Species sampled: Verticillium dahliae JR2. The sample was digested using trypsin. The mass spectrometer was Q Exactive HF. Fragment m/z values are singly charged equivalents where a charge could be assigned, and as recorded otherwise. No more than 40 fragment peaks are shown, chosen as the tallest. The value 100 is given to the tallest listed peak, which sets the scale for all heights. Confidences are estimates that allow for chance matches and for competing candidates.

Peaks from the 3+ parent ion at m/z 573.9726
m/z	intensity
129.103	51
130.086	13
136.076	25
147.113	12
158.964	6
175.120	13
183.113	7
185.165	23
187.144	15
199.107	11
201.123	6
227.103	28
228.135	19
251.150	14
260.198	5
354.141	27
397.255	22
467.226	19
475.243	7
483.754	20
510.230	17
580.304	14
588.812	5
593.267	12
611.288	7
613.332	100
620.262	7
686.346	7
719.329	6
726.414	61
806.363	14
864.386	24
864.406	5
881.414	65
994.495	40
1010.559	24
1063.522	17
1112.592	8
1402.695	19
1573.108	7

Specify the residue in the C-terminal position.
The residue is lysine (K).

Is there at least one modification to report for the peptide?
No, none.

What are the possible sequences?
#1 KEDHTVGNLISEHLK (very high)

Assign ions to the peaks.
129.10 y1-H2O
130.09 y1-NH3
147.11 y1
183.11 internal TV-H2O
201.12 internal TV
228.14 internal NL
251.15 internal HL
260.20 y2
354.14 internal DHT
397.26 y3
467.23 internal ISEH
510.23 b4
588.81 b11-H2O++
593.27 b5-H2O
611.29 b5
613.33 y5
726.41 y6
864.39 b8-NH3
881.41 b8
994.50 b9
1010.56 y9

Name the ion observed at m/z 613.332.
Assignment for m/z 613.332: y5, i.e. the last 5 residues (SEHLK), charge 1+.

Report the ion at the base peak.
mz=613.332; ion=y5; description=the last 5 residues (SEHLK), charge 1+

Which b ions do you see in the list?
b4, b5, b8 and b9.

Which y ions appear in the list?
y1, y2, y3, y5, y6 and y9.